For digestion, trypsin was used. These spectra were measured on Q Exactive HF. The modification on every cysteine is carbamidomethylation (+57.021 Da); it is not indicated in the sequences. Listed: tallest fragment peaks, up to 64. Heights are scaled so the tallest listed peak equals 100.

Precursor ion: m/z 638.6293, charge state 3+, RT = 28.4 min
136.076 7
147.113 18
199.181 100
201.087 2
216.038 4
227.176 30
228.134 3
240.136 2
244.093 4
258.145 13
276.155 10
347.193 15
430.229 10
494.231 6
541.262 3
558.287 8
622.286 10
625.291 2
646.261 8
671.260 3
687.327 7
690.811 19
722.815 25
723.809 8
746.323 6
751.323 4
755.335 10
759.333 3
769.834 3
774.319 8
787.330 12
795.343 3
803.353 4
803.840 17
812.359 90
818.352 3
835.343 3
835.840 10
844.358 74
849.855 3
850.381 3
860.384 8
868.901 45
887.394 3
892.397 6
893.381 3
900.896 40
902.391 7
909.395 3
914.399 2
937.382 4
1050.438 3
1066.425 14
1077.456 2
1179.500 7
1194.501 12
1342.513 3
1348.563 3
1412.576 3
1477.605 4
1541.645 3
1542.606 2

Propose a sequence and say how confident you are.
ILNEMRDQYEQM[Oxidation]AEK (very strong)

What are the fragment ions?
mz,ion
147.113,y1
276.155,y2
347.193,y3
494.231,y4
622.286,y5
751.323,y6
914.399,y7
722.815,y11++
787.330,y12++
844.358,y13++
900.896,y14++
227.176,b2
258.145,y2-H2O
430.229,y4-CH4SO
558.287,y5-CH4SO
687.327,y6-CH4SO
690.811,y11-CH4SO++
755.335,y12-CH4SO++
812.359,y13-CH4SO++
835.343,y13-H2O++
835.840,y13-NH3++
868.901,y14-CH4SO++
892.397,y14-NH3++
199.181,a2
201.087,internal-AE
228.134,internal-LN
244.093,internal-NE
136.076,imm. Y

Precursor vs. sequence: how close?
The calculated value is m/z 638.6292, and the resulting error is +0.1 ppm.